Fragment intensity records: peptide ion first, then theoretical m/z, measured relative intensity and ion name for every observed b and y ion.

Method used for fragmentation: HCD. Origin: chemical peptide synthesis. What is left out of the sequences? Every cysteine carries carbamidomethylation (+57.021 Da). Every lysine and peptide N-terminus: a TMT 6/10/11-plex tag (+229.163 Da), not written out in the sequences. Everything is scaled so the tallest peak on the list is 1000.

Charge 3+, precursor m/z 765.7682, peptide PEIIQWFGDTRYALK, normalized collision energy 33
(376.276 70) = y1+; (440.284 10) = y5++; (456.266 70) = b2+;
(489.360 40) = y2+; (490.808 1000) = y6++; (560.397 30) = y3+;
(569.350 60) = b3+; (576.832 10) = y8++; (650.367 10) = y9++;
(682.434 50) = b4+; (723.460 60) = y4+; (743.406 30) = y10++;
(786.922 30) = b11++; (807.435 40) = y11++; (810.492 70) = b5+;
(863.978 40) = y12++; (920.520 50) = y13++; (960.514 10) = b14++;
(980.609 20) = y6+; (996.572 30) = b6+; (1143.640 10) = b7+;
(1315.688 120) = b9+

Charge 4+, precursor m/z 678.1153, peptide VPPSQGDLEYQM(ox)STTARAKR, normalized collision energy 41
(175.119 110) = y1+; (329.239 1000) = b1+; (344.887 10) = y7+++;
(415.780 20) = y5++; (426.291 90) = b2+; (466.304 20) = y6++;
(516.827 40) = y7++; (560.343 80) = y8++; (603.414 20) = y3+;
(610.376 140) = b4+; (633.861 20) = y9++; (697.890 10) = y10++;
(738.435 40) = b5+; (779.422 30) = y11++; (795.456 20) = b6+;
(843.943 10) = y12++; (910.483 110) = b7+; (1152.610 20) = b9+

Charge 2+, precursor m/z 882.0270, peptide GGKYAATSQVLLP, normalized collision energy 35
(116.071 50) = y1+; (229.155 20) = y2+; (503.808 40) = b6++;
(554.332 70) = b7++; (597.848 130) = b8++; (661.877 1000) = b9++;
(711.411 920) = b10++; (767.953 430) = b11++; (824.495 50) = b12++;
(935.571 20) = b5+; (1006.609 10) = b6+; (1107.656 10) = b7+;
(1194.688 10) = b8+; (1322.747 30) = b9+; (1421.815 20) = b10+

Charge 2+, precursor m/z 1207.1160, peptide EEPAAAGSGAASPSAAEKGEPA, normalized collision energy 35
(187.108 40) = y2+; (359.213 460) = b1+; (488.255 1000) = b2+;
(585.308 110) = b3+; (656.345 440) = b4+; (727.382 480) = b5+;
(730.430 280) = y5+; (798.419 300) = b6+; (855.441 130) = b7+;
(859.472 140) = y6+; (930.509 110) = y7+; (942.473 120) = b8+;
(999.494 340) = b9+; (1001.547 80) = y8+; (1021.034 160) = b18++;
(1049.544 240) = b19++; (1070.532 210) = b10+; (1088.578 60) = y9+;
(1114.066 560) = b20++; (1141.569 160) = b11+; (1185.631 360) = y10+;
(1228.601 300) = b12+; (1272.663 170) = y11+; (1343.700 100) = y12+;
(1414.738 80) = y13+; (1471.759 80) = y14+; (1554.760 50) = b16+;
(1615.812 70) = y16+; (1683.802 70) = b17+